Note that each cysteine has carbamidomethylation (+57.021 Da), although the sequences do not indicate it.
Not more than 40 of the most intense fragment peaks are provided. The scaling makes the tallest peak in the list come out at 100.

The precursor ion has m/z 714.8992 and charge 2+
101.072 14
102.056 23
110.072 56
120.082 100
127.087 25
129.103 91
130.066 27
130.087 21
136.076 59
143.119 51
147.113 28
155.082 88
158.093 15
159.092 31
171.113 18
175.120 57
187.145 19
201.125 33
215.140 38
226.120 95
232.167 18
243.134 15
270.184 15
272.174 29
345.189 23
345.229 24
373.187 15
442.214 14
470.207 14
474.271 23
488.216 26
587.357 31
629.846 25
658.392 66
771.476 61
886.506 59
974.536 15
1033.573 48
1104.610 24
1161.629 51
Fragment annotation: {"102.056": "imm(E)", "120.082": "imm(F)", "127.087": "int. PG-28", "143.119": "a2", "155.082": "int. PG", "158.093": "y1-17", "171.113": "b2", "175.120": "y1", "215.140": "int. IE-28", "226.120": "int. PGA", "243.134": "int. IE", "345.229": "y3", "373.187": "int. PGAF", "474.271": "y4", "488.216": "int. PGAFD", "587.357": "y5", "629.846": "y12^2+", "658.392": "y6", "771.476": "y7", "886.506": "y8", "1033.573": "y9", "1104.610": "y10", "1161.629": "y11"}
Proposed sequence: GIPGAFDLAIEGIR
Est. probability: 0.99
PTMs: none; Theoretical neutral mass: 1427.7773 Da; Precursor mass error: +4.6 ppm; Backbone bonds with an ion: 11 of 13; Source protein: Pre-heme d1 synthase (moaA, Q1Q045); Taxon: Kuenenia stuttgartiensis; Stretches of unproven order: G1-I2, G12-I13

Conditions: The study covers Candidatus Kuenenia stuttgartensis and Candidatus Brocadia sapporoensis. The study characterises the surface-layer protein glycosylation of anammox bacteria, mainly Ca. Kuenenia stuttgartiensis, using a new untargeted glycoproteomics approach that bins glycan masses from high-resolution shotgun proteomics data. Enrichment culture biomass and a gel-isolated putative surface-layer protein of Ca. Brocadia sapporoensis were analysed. Conditions of this sample: material: enrichment culture biomass. Proteolysis: trypsin. Acquisition details: instrument Q Exactive, fragmentation HCD.